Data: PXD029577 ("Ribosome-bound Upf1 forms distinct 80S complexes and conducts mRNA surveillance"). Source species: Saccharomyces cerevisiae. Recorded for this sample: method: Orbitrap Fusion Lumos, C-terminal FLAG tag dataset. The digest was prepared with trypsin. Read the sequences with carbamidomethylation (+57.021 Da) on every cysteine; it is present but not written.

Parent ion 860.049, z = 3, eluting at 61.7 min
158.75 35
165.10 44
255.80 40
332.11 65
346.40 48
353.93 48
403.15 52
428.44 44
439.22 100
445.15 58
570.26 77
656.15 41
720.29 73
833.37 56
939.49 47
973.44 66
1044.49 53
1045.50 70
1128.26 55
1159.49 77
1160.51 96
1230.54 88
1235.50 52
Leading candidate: FQDAEEIASEDIADAFQQMYEK
Match confidence: 0.90
Alternative assignments: none close
PTMs: none; Formula: C112H164N26O42S; Theoretical neutral mass: 2577.1217 Da; Explained intensity: 60%; Cleavages seen: 9 of 21; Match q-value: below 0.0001; Stretches of unproven order: F1-E6, A8-D11, F16-Q18, Y20-K22
Assignments:
158.75 35 unassigned
165.10 44 unassigned
255.80 40 unassigned
332.11 65 int(SED)
346.40 48 unassigned
353.93 48 unassigned
403.15 52 unassigned
428.44 44 unassigned
439.22 100 y3
445.15 58 int(DAEE)
570.26 77 y4
656.15 41 unassigned
720.29 73 b6
833.37 56 b7
939.49 47 unassigned
973.44 66 y7
1044.49 53 y8
1045.50 70 y8 M+1
1128.26 55 unassigned
1159.49 77 y9
1160.51 96 unassigned
1230.54 88 y10
1235.50 52 b11